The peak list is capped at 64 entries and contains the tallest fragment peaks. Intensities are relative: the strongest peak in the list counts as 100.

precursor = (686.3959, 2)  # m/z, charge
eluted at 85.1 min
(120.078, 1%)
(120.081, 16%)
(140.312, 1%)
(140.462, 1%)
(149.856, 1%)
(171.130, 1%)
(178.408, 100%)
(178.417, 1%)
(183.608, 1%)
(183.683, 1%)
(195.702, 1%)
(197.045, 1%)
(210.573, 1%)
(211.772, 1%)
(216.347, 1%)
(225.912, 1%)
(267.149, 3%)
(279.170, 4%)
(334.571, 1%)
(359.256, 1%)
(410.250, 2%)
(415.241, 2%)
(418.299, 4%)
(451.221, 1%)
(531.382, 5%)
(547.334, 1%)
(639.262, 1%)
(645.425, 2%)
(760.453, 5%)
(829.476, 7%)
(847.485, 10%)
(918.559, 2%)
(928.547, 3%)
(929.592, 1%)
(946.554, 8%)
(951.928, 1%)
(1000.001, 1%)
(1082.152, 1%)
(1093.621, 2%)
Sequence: (+304.21)-LINDSVFFL
Confidence in the match: 99%
Modified residues: a TMTpro tag on the N-terminus; Chemical formula: C60[13C]7H103N11[15N]2O17; Precursor mass error: +0.1 ppm; Bonds covered: 7 of 8; Protein match: Tubulin-specific chaperone C (TBCC, Q15814); Organism: Homo sapiens; Order not shown by the fragments: F8-L9
Ion assignments:
y2+: 279.170
b1+: 418.299
b2+: 531.382
b3+: 645.425
b4+: 760.453
b5+: 847.485
b6+: 946.554
b7+: 1093.621
b5-H2O+: 829.476
b6-H2O+: 928.547
a6+: 918.559
imm(F): 120.081

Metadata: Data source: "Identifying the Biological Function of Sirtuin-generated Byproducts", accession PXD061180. Origin (species): Homo sapiens. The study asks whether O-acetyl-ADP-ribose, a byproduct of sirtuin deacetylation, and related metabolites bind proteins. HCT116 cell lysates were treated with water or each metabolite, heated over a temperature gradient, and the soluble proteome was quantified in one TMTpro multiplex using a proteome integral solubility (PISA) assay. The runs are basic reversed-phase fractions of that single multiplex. Sample details: strain: HCT116; material: cell lysate; extract: soluble fraction after 48-58 °C heat gradient; multiplexed treatments: water control, O-acetyl-ADP-ribose, ADP-ribose, nicotinamide, NAD, AMP (1 mM each). Digested with trypsin. Spectra were acquired by HCD fragmentation; the instrument was Orbitrap Fusion Lumos.